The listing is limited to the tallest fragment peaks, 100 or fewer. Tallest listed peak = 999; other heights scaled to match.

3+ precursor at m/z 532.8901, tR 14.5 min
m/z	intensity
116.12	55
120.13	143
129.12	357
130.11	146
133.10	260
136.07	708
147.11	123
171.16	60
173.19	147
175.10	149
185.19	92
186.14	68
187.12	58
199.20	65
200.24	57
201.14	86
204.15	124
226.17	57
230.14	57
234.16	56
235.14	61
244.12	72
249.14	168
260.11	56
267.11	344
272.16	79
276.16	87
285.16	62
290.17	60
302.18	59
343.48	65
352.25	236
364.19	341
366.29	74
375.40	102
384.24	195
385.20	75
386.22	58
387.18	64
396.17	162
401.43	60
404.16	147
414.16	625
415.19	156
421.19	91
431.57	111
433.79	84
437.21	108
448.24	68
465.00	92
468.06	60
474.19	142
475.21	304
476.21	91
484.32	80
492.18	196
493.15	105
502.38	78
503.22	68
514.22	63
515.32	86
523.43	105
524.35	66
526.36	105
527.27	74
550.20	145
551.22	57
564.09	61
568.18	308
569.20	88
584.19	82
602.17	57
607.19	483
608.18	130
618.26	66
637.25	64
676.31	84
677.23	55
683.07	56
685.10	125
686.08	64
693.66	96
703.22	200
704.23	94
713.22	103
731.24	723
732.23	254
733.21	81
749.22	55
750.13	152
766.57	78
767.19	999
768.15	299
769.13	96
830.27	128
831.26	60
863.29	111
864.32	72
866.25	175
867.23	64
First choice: EHFPGYVC(cam)DQC(cam)GK
Confidence: 99%
Mods: carbamidomethylation on C8 and carbamidomethylation on C11
Formula: C68H97N19O22S2
Monoisotopic mass: 1595.6497 Da
Precursor error: -0.8 ppm
Species: Drosophila melanogaster
Observed mass: 1595.648 Da
Explained peaks:
  120.13 immonium F
  129.12 y1-H2O
  136.07 immonium Y
  147.11 y1
  204.15 y2
  267.11 b2
  364.19 y3
  366.29 b6²⁺
  384.24 y6²⁺
  414.16 b3
  415.19 b3 isotope
  433.79 y7²⁺
  474.19 y4-H2O
  492.18 y4
  515.32 y8²⁺
  550.20 b5-H2O
  551.22 b5-H2O isotope
  568.18 b5
  569.20 b5 isotope
  607.19 y5
  608.18 y5 isotope
  713.22 b6-H2O
  731.24 b6
  732.23 b6 isotope
  749.22 y6-H2O
  767.19 y6
  768.15 y6 isotope
  830.27 b7
  831.26 b7 isotope
  866.25 y7
  867.23 y7 isotope

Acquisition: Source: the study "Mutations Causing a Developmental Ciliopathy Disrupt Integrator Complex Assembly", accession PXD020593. The study's record names Drosophila melanogaster and Homo sapiens. Experimental condition: strain: S2. Cleaved with trypsin. Source instrument: Orbitrap Fusion. The fragment scans are low resolution (about ±0.5 m/z).